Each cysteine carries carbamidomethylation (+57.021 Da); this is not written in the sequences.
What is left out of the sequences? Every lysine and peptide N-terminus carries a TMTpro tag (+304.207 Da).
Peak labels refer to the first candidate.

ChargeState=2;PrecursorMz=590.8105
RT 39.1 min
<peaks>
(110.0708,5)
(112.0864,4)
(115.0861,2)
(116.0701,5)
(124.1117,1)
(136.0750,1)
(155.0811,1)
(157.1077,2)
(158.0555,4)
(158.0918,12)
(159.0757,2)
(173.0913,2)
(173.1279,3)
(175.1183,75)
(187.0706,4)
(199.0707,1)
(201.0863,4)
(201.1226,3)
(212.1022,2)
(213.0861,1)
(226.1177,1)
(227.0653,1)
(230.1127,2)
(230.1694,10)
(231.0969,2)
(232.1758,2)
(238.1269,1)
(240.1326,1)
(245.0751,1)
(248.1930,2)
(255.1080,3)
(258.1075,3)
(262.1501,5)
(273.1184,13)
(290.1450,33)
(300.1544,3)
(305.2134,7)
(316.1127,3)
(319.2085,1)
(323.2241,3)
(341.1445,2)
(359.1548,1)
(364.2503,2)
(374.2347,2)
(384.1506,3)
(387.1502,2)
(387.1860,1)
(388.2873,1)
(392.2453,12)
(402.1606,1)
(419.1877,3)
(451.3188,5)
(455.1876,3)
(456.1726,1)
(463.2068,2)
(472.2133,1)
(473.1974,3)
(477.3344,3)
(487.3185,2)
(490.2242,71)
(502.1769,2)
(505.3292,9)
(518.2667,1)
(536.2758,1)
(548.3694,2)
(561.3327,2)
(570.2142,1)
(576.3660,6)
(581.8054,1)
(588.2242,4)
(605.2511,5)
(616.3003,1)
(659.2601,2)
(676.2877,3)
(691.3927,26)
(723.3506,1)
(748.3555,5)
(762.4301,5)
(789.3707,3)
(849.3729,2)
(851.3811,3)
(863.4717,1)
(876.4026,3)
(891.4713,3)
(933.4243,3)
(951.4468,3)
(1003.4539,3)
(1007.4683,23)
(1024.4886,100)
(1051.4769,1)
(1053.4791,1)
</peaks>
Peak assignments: y1 +R 175.12; y2 +D 290.15; y3 +E 419.19; y4 +A 490.22; y5 +D 605.25; y6 +A 676.29; y7 +I 789.37; b1 +S 392.25; b2 +I 505.33; b3 +A 576.37; b4 +D 691.39; b5 +A 762.43; b6 +E 891.47; y1-H2O 157.11; y1-NH3 158.09; y2-NH3 273.12; y3-NH3 402.16; y4-H2O 472.21; y4-NH3 473.20; y5-NH3 588.22; y6-NH3 659.26; b2-H2O 487.32; a1 364.25; a2 477.33; a3 548.37; a6 863.47; p-H2O^2 581.81; int AD-CO 159.08; int AE-CO 173.09; int AD 187.07; int AE 201.09; int ED-H2O 227.07; int ED 245.08; int ADA 258.11; int IAD 300.15; int DAE 316.11; int ADAE 387.15; Imm-R-NH3 112.09; whole tag 305.21
First choice: SIADAEDR - high, 99%
PTMs: only the fixed ones
Elemental formula: C42[13C]7H82N12[15N]2O19
Theoretical neutral mass: 1179.6056 Da
Precursor mass error: +0.7 ppm
Matched intensity: 59%
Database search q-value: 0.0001
Protein: Poly(A) RNA polymerase, mitochondrial (Mtpap, Q9D0D3)
Organism: Mus musculus
Precursor neutral mass: 1179.606 Da
Order not fixed by the main ion series: none

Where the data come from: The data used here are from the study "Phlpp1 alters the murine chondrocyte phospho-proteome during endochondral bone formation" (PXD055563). Sampled organism(s): Mus musculus. The sample: material: chondrocytes; extract: total protein (unenriched); fraction: 11. Digestion of the proteins employed trypsin. Acquisition was done on Orbitrap Fusion Lumos.